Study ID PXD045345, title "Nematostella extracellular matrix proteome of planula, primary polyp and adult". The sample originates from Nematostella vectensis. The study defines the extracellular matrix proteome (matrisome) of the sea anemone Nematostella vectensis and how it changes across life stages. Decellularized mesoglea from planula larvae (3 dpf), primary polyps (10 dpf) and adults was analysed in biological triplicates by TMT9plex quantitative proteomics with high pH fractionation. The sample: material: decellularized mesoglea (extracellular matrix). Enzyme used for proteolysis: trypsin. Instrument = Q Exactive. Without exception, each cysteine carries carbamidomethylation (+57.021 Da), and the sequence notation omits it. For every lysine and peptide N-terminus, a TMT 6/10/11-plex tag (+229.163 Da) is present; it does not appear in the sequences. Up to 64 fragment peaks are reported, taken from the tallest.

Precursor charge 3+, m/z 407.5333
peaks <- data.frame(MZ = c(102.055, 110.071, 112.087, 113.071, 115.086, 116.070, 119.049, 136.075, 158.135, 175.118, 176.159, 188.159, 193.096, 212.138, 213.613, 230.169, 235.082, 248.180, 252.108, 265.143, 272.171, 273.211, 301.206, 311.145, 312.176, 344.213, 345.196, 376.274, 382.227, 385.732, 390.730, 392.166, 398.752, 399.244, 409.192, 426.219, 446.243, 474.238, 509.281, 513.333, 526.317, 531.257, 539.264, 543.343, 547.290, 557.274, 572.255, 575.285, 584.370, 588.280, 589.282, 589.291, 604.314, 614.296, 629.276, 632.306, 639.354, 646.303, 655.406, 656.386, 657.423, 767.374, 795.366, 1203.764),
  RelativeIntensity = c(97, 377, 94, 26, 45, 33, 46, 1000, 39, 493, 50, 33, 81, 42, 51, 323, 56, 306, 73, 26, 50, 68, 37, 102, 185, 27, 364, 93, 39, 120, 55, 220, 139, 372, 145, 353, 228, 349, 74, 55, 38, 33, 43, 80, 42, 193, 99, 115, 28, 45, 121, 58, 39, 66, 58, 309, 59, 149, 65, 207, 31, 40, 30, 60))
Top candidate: DETGYNHR (very strong)
Mods: only the fixed ones
Chemical formula: C48[13C]4H78N15[15N]O18
Monoisotopic mass: 1219.5785 Da
Mass error: -0.3 ppm
Intensity explained: 64%
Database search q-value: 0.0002
Order not shown by the fragments: none
Marked peaks:
E immonium 102.055
H immonium 110.071
R-NH3 immonium 112.087
Y immonium 136.075
y1 175.118
y3^2 213.613
intact tag 230.169
internal NH 252.108
y2 312.176
b1 345.196
y3-NH3 409.192
y3 426.219
a2 446.243
b2 474.238
a3 547.290
b3-H2O 557.274
y4-NH3 572.255
b3 575.285
y4 589.282
a4 604.314
b4-H2O 614.296
y5-NH3 629.276
b4 632.306
y5 646.303
a5 767.374
b5 795.366